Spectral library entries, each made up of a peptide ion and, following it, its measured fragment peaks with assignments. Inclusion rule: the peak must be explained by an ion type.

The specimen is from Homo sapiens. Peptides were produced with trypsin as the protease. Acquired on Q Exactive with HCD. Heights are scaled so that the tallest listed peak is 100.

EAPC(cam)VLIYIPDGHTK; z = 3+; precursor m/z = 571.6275
110.071 <4> immonium H
129.102 <8> y1-H2O
136.075 <45> immonium Y
147.113 <4> y1
173.092 <14> a2
183.076 <5> b2-H2O
201.087 <4> b2
230.096 <4> internal PC(cam)-CO
258.090 <15> internal PC(cam)
318.658 <4> y6-H2O++
327.663 <25> y6++
357.159 <23> internal PC(cam)V
407.167 <9> internal PDGH
424.229 <4> y4-H2O
442.241 <19> y4
470.242 <23> internal PC(cam)VL
508.214 <7> internal PDGHT
539.224 <9> b5-H2O
583.326 <18> internal PC(cam)VLI
636.309 <16> y6-H2O
652.311 <12> b6-H2O
654.318 <100> y6
670.321 <9> b6
746.389 <16> internal PC(cam)VLIY
767.403 <10> y7
783.405 <9> b7
930.466 <14> y8
1043.550 <6> y9
Confidence in the match: secure

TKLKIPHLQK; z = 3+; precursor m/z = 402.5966
101.071 <8> immonium Q
110.072 <8> immonium H
129.102 <100> y1-H2O
130.086 <8> y1-NH3
147.113 <10> y1
230.150 <7> b2
258.145 <4> y2-NH3
311.687 <7> y5++
348.203 <5> internal IPH
355.270 <7> internal LKI
388.255 <7> y3
432.276 <4> y7++
476.261 <4> internal PHLQ
488.819 <6> y8++
525.314 <8> y4
622.366 <36> y5
735.450 <13> y6
Confidence in the match: secure

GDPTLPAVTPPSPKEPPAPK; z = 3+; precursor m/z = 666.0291
129.102 <22> y1-H2O
141.102 <13> internal PA-CO
147.113 <9> y1
169.097 <40> internal PA
171.113 <23> internal AV
181.097 <61> internal PT-H2O
199.108 <35> internal PT
201.123 <7> internal VT
215.139 <8> internal TL
226.154 <8> y2-H2O
244.165 <35> y2
268.165 <37> internal PAV
353.145 <30> b4-H2O
369.213 <36> internal PAVT
371.156 <10> b4
456.246 <7> a5
466.229 <28> b5-H2O
484.240 <40> b5
509.307 <51> y5
572.821 <97> y11++
623.342 <21> y12++
636.331 <10> internal PPSPKE
747.915 <8> y15-H2O++
756.923 <66> y15++
863.496 <14> y8
950.528 <9> y9
1047.582 <26> y10
1144.633 <100> y11
1245.679 <18> y12
Confidence in the match: secure

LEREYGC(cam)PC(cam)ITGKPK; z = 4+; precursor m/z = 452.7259
129.102 <100> y1-H2O
130.086 <13> y1-NH3
133.043 <40> immonium C(cam)
136.076 <33> immonium Y
147.113 <24> y1
186.124 <24> internal GK
215.139 <15> internal IT
226.155 <21> y2-H2O
230.096 <28> internal C(cam)P-CO
244.165 <70> y2
258.090 <36> internal C(cam)P
287.171 <16> internal TGK
429.282 <29> y4
450.751 <61> y8++
528.276 <12> b4
530.329 <91> y5
643.412 <44> y6
691.337 <13> b5
748.361 <49> b6
803.446 <19> y7
880.392 <12> a7
900.493 <19> y8
908.390 <61> b7
Confidence in the match: secure

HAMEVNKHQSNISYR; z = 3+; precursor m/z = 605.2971
110.071 <100> immonium H
175.119 <12> y1
181.108 <26> a2
203.085 <5> internal AM
209.103 <54> b2
243.145 <6> internal NK
261.090 <5> internal ME
322.133 <11> b3-H2O
332.127 <7> internal AME
340.144 <5> b3
425.214 <10> y3
465.224 <17> b8-H2O++
469.186 <10> b4
502.748 <28> y8++
568.254 <8> b5
599.288 <7> prec-H2O+++
599.623 <16> prec-NH3+++
623.818 <7> y10++
652.341 <7> y5
673.350 <9> y11++
682.296 <7> b6
737.873 <11> y12++
739.371 <40> y6
792.380 <10> b7-H2O
794.879 <10> y13-NH3++
803.392 <37> y13++
810.390 <8> b7
830.398 <9> y14-NH3++
838.910 <33> y14++
850.403 <7> y7-NH3
867.430 <60> y7
1004.488 <42> y8
1132.586 <6> y9
1246.627 <7> y10
Confidence in the match: secure